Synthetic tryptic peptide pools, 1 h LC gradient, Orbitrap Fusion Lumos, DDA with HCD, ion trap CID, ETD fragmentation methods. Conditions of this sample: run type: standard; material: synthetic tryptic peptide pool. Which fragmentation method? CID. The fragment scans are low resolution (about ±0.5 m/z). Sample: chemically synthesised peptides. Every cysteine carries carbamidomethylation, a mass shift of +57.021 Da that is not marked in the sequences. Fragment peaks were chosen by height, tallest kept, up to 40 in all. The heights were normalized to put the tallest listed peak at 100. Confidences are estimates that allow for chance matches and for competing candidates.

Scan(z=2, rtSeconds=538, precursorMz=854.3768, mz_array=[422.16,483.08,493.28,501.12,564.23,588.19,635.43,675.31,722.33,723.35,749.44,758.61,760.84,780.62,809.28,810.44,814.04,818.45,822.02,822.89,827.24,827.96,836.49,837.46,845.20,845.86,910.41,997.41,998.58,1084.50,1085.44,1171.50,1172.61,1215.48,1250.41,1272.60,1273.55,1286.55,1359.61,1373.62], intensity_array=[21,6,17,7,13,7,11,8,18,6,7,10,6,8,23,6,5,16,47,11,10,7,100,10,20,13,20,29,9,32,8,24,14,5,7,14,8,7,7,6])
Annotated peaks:
y12	1084.50
y11	997.41
y13	1171.50
y9	809.28
y4	422.16
y10	910.41
p-H2O++	845.20
y8	722.33
y5	493.28
y13 iso1	1172.61
y14	1272.60
y6	564.23
y7	635.43
y11 iso1	998.58
y12 iso1	1085.44
y14 iso1	1273.55
b15	1286.55
y15	1359.61
b16	1373.62
y8 iso1	723.35
y9 iso1	810.44
b14	1215.48
Assignment: SSSSSTSSSTSSAAASSTK, probability 99%
Formula: C63H110N20O35 | Monoisotopic mass: 1706.7442 Da | Error: -3.0 ppm | Backbone bonds with an ion: 13 of 18 | Observed mass: 1706.739 Da | Residues whose order the peaks leave open: S17-K19